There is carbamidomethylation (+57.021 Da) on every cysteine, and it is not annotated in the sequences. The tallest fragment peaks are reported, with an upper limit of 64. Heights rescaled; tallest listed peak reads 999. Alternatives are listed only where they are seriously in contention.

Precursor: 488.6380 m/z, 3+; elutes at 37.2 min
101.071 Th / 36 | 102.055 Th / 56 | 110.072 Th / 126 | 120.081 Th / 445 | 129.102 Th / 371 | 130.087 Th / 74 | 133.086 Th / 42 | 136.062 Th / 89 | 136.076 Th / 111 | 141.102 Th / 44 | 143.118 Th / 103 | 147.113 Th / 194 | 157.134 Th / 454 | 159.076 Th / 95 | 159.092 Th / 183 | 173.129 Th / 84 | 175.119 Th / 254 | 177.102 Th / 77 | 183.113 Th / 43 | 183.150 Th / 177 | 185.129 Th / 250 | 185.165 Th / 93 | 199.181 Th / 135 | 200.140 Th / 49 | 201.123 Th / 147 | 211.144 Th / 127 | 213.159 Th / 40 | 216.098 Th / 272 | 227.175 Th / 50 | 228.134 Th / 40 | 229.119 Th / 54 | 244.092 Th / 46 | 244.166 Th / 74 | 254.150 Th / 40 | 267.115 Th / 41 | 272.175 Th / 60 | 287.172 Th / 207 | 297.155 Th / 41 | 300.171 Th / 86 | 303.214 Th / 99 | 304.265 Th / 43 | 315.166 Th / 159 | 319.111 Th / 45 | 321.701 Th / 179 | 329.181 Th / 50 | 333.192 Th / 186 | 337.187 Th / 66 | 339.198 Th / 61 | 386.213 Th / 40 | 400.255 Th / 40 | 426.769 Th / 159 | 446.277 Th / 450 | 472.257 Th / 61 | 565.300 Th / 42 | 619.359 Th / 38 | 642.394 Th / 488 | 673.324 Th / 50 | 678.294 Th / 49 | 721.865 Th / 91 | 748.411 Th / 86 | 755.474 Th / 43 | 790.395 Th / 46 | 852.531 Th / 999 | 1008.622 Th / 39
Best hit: ALISAGVPLPLEKR
Confidence in the match: 99%
Next best: nothing close
Mods: none
Elemental formula: C67H118N18O18
Calculated mass: 1462.8871 Da
Precursor error: +3.4 ppm
Bonds covered: 7 of 13
Species: Toxoplasma gondii
Observed mass: 1462.892 Da
Peak annotations: y1 175.119 | y2 303.214 | y5 642.394 | y5++ 321.701 | y6 755.474 | y7 852.531 | y7++ 426.769 | y9 1008.622 | b2 185.129 | a2 157.134 | SAG internal 216.098 | AGV internal 228.134 | GVP internal 254.150 | SAGV internal 315.166 | ISAG internal 329.181 | immonium E 102.055

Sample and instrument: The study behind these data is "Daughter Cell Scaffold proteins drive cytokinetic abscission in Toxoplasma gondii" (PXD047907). The sample under study is from Toxoplasma gondii GT1. Recorded for this sample: material: tachyzoites. The protease here was trypsin. The spectra were recorded on Q Exactive.